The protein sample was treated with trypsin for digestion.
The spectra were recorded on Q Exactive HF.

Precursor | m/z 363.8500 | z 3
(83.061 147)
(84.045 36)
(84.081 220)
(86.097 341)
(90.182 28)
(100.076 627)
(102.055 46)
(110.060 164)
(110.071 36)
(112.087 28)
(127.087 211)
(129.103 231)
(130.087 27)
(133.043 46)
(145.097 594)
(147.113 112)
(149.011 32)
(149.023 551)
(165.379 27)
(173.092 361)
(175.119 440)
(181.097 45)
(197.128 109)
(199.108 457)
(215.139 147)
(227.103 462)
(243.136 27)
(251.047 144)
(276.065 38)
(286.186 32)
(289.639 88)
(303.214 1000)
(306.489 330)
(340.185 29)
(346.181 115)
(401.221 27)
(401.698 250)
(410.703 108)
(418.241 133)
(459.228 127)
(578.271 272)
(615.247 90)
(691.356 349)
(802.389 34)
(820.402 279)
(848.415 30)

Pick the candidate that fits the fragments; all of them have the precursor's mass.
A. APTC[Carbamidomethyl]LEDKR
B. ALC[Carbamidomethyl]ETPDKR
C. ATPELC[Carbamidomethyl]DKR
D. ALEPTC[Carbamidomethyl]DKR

ATPELC[Carbamidomethyl]DKR, choice C.

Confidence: firm, 99%
Annotated peaks:
y2: 303.214
a2: 145.097
int. PE: 227.103
int. TP: 199.108
y1: 175.119
b2: 173.092
y5: 691.356
imm(L/I): 86.097
y7³⁺: 306.489
y6: 820.402
y4: 578.271
y6-H2O²⁺: 401.698
imm(K-NH3): 84.081
int. EL-CO: 215.139
y3: 418.241
y7²⁺: 459.228
y5²⁺: 346.181
y6²⁺: 410.703
int. PELC[Carbamidomethyl]D: 615.247
y4²⁺: 289.639
imm(C(cam)): 133.043
imm(E): 102.055
int. TP-H2O: 181.097
int. C[Carbamidomethyl]D: 276.065
imm(E-H2O): 84.045
y6-H2O: 802.389
y2-NH3: 286.186
int. PEL: 340.185
imm(R-NH3): 112.087
int. EL: 243.136